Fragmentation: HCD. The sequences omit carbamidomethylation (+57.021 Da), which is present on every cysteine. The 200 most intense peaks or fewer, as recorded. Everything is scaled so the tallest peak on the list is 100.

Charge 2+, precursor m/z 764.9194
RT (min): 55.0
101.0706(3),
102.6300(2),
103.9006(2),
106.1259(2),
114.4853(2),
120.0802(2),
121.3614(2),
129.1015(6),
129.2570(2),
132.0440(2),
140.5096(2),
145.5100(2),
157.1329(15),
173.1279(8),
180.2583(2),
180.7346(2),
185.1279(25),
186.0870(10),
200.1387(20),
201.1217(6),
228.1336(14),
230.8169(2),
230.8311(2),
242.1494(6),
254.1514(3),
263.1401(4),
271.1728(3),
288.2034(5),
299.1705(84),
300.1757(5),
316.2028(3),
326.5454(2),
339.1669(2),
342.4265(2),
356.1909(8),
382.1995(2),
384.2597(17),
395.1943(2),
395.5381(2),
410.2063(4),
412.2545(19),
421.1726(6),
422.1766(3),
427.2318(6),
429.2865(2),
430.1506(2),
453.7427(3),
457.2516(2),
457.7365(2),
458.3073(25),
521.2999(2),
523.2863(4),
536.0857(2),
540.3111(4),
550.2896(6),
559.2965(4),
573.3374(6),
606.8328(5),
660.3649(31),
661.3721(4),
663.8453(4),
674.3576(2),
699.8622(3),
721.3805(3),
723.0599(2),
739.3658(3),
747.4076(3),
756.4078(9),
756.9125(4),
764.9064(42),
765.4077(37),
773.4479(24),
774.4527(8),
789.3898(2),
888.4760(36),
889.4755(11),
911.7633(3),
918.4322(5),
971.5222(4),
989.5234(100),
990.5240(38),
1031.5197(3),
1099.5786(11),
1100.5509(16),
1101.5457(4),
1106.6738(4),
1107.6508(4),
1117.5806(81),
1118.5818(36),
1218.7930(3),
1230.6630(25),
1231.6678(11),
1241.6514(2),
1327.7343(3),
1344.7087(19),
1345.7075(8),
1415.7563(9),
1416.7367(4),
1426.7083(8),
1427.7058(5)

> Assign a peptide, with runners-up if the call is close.
IANLQTDLSDGLRL, probability 0.99

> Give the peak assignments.
288.2034 (y2), 458.3073 (y4), 573.3374 (y5), 660.3649 (y6), 773.4479 (y7), 888.4760 (y8), 989.5234 (y9), 1117.5806 (y10), 559.2965 (y10++), 1230.6630 (y11), 1344.7087 (y12), 1415.7563 (y13), 185.1279 (b2), 299.1705 (b3), 412.2545 (b4), 540.3111 (b5), 384.2597 (y3-NH3), 971.5222 (y9-H2O), 1099.5786 (y10-H2O), 1100.5509 (y10-NH3), 550.2896 (y10-H2O++), 606.8328 (y11-H2O++), 699.8622 (y13-NH3++), 523.2863 (b5-NH3), 739.3658 (b7-NH3), 157.1329 (a2), 271.1728 (a3), 756.4078 (prec-NH3++), 173.1279 (internal LS-CO), 186.0870 (internal AN), 200.1387 (internal NL-CO), 201.1217 (internal LS), 228.1336 (internal NL), 242.1494 (internal LQ), 356.1909 (internal NLQ), 427.2318 (internal ANLQ), 101.0706 (immonium Q), 300.1757 (b3 iso1), 661.3721 (y6 iso1), 756.9125 (prec-NH3++ iso1), 774.4527 (y7 iso1), 889.4755 (y8 iso1), 990.5240 (y9 iso1), 1101.5457 (y10-NH3 iso1), 1118.5818 (y10 iso1), 1231.6678 (y11 iso1), 1345.7075 (y12 iso1)

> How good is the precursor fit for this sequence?
The error is -0.9 ppm, given a calculated m/z of 764.9201.